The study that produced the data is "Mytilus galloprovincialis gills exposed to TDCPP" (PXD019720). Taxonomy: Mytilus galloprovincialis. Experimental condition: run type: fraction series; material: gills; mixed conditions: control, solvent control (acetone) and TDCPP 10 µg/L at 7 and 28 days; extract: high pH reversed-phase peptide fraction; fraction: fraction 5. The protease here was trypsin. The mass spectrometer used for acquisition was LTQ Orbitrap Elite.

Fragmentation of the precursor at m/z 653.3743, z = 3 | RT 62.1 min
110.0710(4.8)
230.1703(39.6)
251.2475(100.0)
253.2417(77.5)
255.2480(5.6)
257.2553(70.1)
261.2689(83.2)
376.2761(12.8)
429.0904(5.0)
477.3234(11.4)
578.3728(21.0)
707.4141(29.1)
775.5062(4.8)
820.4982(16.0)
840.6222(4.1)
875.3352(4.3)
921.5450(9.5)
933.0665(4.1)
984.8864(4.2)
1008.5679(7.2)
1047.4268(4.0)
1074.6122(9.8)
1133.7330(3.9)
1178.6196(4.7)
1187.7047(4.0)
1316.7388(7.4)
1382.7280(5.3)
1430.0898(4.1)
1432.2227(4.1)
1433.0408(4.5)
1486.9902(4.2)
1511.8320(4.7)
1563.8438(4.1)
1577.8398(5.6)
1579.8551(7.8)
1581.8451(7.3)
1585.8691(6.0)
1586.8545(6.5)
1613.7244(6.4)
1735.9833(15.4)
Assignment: [+229.1629]-SK[+229.1629]EM[+15.9949]STIETTK[+229.1629] 0.99
Monoisotopic mass: 1957.1010 Da; Precursor error: +0.0 ppm; Order not fixed by the main ion series: S1-S5
Peak annotations: tag ion = 230.1703, y4 = 707.4141, y3 = 578.3728, y5 = 820.4982, y1 = 376.2761, y2 = 477.3234, y6 = 921.5450, b8-CH4SO = 1316.7388, a3 = 775.5062, b7-CH4SO = 1187.7047